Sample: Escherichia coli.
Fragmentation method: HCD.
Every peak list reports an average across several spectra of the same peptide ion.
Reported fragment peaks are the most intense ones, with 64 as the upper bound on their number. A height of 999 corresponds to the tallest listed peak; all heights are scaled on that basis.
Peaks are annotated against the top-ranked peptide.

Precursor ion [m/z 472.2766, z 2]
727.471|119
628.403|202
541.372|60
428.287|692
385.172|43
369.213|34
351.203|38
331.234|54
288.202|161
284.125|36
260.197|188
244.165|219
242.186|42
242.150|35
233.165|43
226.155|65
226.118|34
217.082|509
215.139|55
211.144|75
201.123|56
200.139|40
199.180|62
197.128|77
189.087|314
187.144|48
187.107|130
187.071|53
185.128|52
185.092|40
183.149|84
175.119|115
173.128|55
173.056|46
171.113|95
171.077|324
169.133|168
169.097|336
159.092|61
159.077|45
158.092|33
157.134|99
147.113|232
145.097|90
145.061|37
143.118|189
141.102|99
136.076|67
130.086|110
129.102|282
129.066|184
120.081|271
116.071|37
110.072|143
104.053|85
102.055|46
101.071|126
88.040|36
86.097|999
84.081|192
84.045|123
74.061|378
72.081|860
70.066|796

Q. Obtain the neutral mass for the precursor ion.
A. Applying (m/z − 1.00728) × 2 yields 942.539 Da.

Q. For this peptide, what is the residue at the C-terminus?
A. Lysine (K)

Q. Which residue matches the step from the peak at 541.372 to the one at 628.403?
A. The gap comes to 87.031. The residue that fits is serine (S), residue mass 87.032.

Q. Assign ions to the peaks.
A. imm. P (70.066) | imm. V (72.081) | a1 (74.061) | imm. K-NH3 (84.081) | imm. L/I (86.097) | imm. D (88.040) | y1-H2O (129.102) | y1-NH3 (130.086) | int PA-CO (141.102) | y1 (147.113) | int AL-CO (157.134) | int PA (169.097) | int SI-CO (173.128) | int IP-CO (183.149) | int AL (185.128) | int VS (187.107) | a2 (189.087) | int SI (201.123) | int IP (211.144) | b2 (217.082) | y2-H2O (242.186) | y2 (260.197) | y3 (331.234) | int SIPA (369.213) | b4-H2O (385.172) | y4 (428.287) | y5 (541.372) | y6 (628.403) | y7 (727.471)

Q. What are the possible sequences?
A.
#1 TDVSIPALK (99%)

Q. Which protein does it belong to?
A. Cyclic di-GMP-binding protein (bcsB, P37652), residues 467 to 475.